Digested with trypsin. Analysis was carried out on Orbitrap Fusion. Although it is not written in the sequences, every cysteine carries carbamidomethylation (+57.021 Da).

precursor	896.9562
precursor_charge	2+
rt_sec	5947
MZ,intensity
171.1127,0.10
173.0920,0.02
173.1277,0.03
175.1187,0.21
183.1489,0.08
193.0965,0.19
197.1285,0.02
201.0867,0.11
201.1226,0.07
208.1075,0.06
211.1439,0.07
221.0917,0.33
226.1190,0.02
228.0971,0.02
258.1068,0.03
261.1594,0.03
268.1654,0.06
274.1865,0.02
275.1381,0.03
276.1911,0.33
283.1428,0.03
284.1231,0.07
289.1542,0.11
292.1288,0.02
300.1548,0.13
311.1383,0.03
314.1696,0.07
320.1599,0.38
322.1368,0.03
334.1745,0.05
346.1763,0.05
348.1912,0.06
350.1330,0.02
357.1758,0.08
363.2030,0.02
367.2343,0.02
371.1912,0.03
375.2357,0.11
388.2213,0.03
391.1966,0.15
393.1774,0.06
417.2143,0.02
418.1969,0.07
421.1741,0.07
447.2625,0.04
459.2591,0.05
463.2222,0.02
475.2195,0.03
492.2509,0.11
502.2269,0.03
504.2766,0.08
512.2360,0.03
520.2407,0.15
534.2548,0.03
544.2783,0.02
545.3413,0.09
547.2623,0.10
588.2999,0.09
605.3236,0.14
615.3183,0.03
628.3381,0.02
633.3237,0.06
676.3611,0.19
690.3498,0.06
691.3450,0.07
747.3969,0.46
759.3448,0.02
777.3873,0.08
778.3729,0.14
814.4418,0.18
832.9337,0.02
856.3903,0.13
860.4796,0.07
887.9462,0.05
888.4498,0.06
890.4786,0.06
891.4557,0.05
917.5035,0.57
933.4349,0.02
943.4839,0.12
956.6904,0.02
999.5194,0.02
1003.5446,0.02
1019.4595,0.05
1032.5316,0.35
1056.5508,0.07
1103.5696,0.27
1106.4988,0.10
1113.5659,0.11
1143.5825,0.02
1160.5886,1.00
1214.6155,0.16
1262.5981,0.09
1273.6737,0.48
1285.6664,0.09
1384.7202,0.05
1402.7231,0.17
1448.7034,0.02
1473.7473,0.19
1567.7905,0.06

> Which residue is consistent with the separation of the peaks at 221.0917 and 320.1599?
The gap equals 99.0682 and corresponds to valine (V), which has a residue mass of 99.0684.

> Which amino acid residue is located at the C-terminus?
Arginine, i.e. R.

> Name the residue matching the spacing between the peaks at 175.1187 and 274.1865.
Here the gap is 99.0678, a match for valine (V) with its residue mass of 99.0684.

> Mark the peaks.
175.12 [y1]; 274.19 [y2]; 375.24 [y3]; 504.28 [y4]; 605.32 [y5]; 676.36 [y6]; 747.40 [y7]; 860.48 [y8]; 917.50 [y9]; 459.26 [y9^2+]; 1032.53 [y10]; 1103.57 [y11]; 1160.59 [y12]; 1273.67 [y13]; 1402.72 [y14]; 1473.75 [y15]; 221.09 [b2]; 320.16 [b3]; 391.20 [b4]; 520.24 [b5]; 633.32 [b6]; 690.35 [b7]; 933.43 [b10]; 588.30 [y5-17]; 628.34 [y13-18^2+]; 502.23 [b5-18]; 615.32 [b6-18]; 193.10 [a2]; 363.20 [a4]; 887.95 [parent-18^2+]; 888.45 [parent-17^2+]; 171.11 [internal VA]; 173.09 [internal AT]; 173.13 [internal TV-28]; 201.09 [internal AE]; 201.12 [internal TV]; 300.15 [internal VAE]; 314.17 [internal AEL]; 334.17 [internal YVA]; 357.18 [internal LGAD]; 371.19 [internal AELG]

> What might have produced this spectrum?
1. GYVAELGADGIAATETVR: 0.99

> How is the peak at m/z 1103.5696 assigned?
The signal at m/z 1103.5696 is annotated y11: the last 11 residues (ADGIAATETVR), charge 1+.

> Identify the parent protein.
Rhamnosyl transferase (SPO3502, Q5LMR1, Ruegeria pomeroyi), residues 165 to 182.

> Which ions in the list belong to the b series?
b2, b3, b4, b5, b6, b7 and b10.

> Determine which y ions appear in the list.
y1, y2, y3, y4, y5, y6, y7, y8, y9, y10, y11, y12, y13, y14 and y15.